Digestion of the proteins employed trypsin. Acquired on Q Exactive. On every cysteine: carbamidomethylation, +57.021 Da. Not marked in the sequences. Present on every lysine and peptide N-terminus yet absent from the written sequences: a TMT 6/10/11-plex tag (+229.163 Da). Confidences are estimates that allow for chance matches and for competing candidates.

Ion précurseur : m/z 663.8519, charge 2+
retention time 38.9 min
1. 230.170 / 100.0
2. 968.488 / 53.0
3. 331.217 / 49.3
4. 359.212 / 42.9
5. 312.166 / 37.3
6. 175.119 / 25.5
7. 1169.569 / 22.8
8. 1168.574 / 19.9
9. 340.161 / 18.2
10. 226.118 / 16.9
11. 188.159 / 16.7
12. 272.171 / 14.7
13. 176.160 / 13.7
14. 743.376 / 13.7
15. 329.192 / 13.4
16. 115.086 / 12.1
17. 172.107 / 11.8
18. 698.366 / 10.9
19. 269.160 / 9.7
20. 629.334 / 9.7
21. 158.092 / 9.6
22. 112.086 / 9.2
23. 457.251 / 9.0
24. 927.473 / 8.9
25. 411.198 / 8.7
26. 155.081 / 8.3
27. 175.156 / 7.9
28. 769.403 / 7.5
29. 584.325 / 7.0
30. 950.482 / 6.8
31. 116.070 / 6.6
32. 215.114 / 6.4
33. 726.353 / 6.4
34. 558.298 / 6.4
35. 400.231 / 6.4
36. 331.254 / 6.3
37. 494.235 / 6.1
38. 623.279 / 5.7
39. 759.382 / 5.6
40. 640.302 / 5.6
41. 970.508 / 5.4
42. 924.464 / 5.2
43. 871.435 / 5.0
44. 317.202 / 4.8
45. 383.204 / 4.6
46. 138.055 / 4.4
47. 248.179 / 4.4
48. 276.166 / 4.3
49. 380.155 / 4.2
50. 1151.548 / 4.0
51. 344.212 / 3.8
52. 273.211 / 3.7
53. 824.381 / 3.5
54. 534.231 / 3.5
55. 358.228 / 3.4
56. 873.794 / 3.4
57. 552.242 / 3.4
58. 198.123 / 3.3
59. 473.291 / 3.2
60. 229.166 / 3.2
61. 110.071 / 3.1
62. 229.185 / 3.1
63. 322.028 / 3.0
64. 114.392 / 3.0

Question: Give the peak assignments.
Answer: 175.12 is y1 +R, 329.19 is y3 +PG, 400.23 is y4 +A, 457.25 is y5 +G, 558.30 is y6 +T, 629.33 is y7 +A, 743.38 is y8 +N, 871.44 is y9 +Q, 968.49 is y10 +P, 359.21 is b1 +E, 584.33 is b3 +PQ, 698.37 is b4 +N, 769.40 is b5 +A, 927.47 is b7 +TG, 158.09 is y1-NH3, 215.11 is y2-NH3, 312.17 is y3-NH3, 383.20 is y4-NH3, 726.35 is y8-NH3, 950.48 is y10-H2O, 331.22 is a1, 155.08 is int(PG), 198.12 is int(PQ-CO), 226.12 is int(PQ), 340.16 is int(PQN), 411.20 is int(PQNA), 112.09 is immonium R-NH3, 230.17 is tag ion

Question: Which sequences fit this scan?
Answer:
- EPQNATGAPGR - 0.99

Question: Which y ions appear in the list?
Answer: y1, y3, y4, y5, y6, y7, y8, y9 and y10.

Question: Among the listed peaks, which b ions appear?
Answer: b1, b3, b4, b5 and b7.

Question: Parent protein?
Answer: Ras-related protein Rab-5C (RAB5C, P51148), residues 186 to 196.